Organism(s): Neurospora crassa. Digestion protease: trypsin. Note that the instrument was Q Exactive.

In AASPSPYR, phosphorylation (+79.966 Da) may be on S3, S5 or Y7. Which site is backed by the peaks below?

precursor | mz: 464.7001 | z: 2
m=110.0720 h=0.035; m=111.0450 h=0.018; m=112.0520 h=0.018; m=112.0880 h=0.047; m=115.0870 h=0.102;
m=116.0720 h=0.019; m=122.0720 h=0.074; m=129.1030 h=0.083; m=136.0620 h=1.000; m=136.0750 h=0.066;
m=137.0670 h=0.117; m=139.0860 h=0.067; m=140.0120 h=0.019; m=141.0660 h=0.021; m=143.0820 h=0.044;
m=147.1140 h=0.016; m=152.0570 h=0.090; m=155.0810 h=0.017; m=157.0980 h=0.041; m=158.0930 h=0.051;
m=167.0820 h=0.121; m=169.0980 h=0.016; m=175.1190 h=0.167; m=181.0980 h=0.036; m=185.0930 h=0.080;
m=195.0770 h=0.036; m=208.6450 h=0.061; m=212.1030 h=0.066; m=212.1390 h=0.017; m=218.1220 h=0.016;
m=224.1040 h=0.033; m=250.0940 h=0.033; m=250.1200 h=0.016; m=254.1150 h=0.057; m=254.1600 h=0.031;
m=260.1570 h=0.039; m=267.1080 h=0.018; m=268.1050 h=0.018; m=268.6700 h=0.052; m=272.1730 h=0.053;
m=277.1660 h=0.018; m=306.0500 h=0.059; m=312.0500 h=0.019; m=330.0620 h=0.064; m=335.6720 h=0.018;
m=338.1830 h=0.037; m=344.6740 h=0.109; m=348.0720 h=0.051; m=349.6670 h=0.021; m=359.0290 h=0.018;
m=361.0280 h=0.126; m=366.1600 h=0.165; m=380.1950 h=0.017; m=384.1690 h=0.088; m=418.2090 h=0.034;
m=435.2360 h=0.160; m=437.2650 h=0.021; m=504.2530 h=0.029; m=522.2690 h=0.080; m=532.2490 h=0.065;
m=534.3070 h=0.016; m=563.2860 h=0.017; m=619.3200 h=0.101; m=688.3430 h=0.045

S3 is the modified position, so the peptide reads AAS[Phospho]PSPYR. y4 at 522.2690 and y5 at 619.3200: consistent with S3, not with S5. The fragment evidence, y3 at 435.2360, y4 at 522.2690 and y5 at 619.3200, agrees with S3 but not with Y7.

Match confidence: almost certain
Marked peaks:
112.0880	imm R-NH3
115.0870	a2
136.0750	imm Y
143.0820	b2
158.0930	y1-NH3
175.1190	y1
212.1030	b3-H3PO4
338.1830	y2
344.6740	y6-H3PO4++
380.1950	y7-H3PO4++
418.2090	y3-NH3
435.2360	y3
504.2530	y4-H2O
522.2690	y4
619.3200	y5
688.3430	y6-H3PO4